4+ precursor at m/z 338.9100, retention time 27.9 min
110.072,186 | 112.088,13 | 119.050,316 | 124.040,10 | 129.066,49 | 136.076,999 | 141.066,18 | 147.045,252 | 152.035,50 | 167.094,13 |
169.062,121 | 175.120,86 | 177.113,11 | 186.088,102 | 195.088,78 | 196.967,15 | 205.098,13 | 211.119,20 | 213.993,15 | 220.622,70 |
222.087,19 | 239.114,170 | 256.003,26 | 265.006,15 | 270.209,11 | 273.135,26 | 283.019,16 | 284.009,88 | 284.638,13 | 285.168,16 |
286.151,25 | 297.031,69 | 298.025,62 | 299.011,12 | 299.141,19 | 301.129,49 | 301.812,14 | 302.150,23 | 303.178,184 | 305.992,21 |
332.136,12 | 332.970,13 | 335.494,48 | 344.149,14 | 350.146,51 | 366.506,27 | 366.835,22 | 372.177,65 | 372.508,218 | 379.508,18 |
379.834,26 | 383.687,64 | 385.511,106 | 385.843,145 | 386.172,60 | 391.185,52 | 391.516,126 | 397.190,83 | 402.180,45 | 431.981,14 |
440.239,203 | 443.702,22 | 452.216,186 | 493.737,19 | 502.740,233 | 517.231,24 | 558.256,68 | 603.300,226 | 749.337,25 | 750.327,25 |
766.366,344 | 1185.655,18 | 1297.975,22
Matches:
1. YGQTHYYHQR [very strong, 99%]
Molecular formula: C61H81N19O17
Mass error: +3.8 ppm
Intensity explained: 60%
Cleavages seen: 8 of 9
Fragment matches: 110.07 imm H; 112.09 imm R-NH3; 136.08 imm Y; 175.12 y1; 186.09 internal-GQ; 211.12 internal-TH-CO; 220.62 y3 2+; 239.11 internal-TH; 273.14 internal-HY-CO; 285.17 y2-H2O; 286.15 y2-NH3; 301.13 internal-HY; 301.81 y6 3+; 302.15 y4 2+; 303.18 y2; 335.49 y7 3+; 383.69 y5 2+; 397.19 y9 3+; 402.18 internal-THY; 440.24 y3; 443.70 y6-NH3 2+; 452.22 y6 2+; 493.74 y7-H2O 2+; 502.74 y7 2+; 558.26 y8-NH3 2+; 603.30 y4; 749.34 y5-NH3; 750.33 b6; 766.37 y5

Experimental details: Origin (species): Homo sapiens. The technique used to fragment the peptides was HCD.